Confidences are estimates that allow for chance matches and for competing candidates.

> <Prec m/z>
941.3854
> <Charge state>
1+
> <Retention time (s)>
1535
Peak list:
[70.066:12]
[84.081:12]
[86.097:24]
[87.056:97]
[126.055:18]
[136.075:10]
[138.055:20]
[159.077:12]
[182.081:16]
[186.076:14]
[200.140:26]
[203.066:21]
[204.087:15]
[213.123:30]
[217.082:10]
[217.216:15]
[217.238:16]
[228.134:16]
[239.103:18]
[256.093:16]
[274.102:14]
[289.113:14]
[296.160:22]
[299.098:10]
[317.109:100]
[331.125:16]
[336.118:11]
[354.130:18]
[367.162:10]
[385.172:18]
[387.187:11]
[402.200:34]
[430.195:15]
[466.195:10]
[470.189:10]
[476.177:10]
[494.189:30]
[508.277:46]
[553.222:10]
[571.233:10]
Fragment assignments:
  182.081 y1 +Y
  239.103 y2 +G
  354.130 y3 +D
  203.066 b2 +SD
  317.109 b3 +N
  430.195 b4 +I
  336.118 y3-H2O
  494.189 y5-H2O
  470.189 b5-NH3
  571.233 b6-NH3
  289.113 a3
  402.200 a4
  256.093 int GTD-H2O
  274.102 int GTD
  331.125 int GTDG
  387.187 int IGTD
  86.097 imm(L/I)
  87.056 imm(N)
  136.075 imm(Y)
Top hit: SDNIGTDGY
Reliability: 0.99
Could also be: none
Modified residues: none; Chemical formula: C38H56N10O18; Theoretical neutral mass: 940.3774 Da; Share of listed intensity explained: 58%; Backbone bonds with an ion: 6 of 8; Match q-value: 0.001; Measured neutral mass: 940.378 Da; Residues the ladder does not order: S1-D2, G5-T6

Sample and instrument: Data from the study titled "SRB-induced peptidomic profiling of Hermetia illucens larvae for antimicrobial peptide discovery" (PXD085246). Origin (species): Hermetia illucens. Whole larvae collected 24 h after injection were ground in liquid nitrogen and lysed in 8 M urea with protease inhibitor, sonicated and centrifuged; peptides were collected by ultrafiltration and analysed by EASY-nLC 1200 nanoLC-MS/MS on a Q Exactive HF-X. The sample: material: whole larvae; time: fifth-instar larvae, 24 h after challenge; treatment: untreated control; extract: 8 M urea lysate, ultrafiltration filtrate (peptides). A protease was not used on the sample before the peptides were measured. The mass spectrometer used was Q Exactive HF-X, with HCD as the fragmentation method.